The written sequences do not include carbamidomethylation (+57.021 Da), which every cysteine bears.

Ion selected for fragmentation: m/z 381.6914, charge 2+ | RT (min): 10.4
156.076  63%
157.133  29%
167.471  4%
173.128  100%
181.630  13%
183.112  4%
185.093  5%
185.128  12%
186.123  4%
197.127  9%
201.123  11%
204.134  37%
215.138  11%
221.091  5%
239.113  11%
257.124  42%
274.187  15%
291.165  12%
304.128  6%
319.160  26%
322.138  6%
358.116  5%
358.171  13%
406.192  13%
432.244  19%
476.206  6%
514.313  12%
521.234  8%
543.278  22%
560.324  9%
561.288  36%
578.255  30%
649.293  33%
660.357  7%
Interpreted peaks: 156.08 = y1 +H | 257.12 = y2 +T | 358.17 = y3 +T | 521.23 = y4 +Y | 578.26 = y5 +G | 649.29 = y6 +A | 185.13 = b2 +IA | 239.11 = y2-18 | 157.13 = a2 | 304.13 = internal-GYT-18 | 322.14 = internal-GYT
Possible identities:
1. IAGYTTH (high)
Modified residues: none; Chemical formula: C34H51N9O11; Calculated monoisotopic mass: 761.3708 Da; Matched intensity: 39%; Cleavages seen: 6 of 6; Precursor neutral mass: 761.368 Da; Order not fixed by the main ion series: none

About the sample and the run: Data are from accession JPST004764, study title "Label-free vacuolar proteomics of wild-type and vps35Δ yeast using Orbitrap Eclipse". organism=Saccharomyces cerevisiae. Sample details: strain: BY4741; material: isolated vacuoles; genotype: vps35 deletion; time: stationary phase. The digest was prepared with trypsin. Measured on Orbitrap Eclipse (HCD).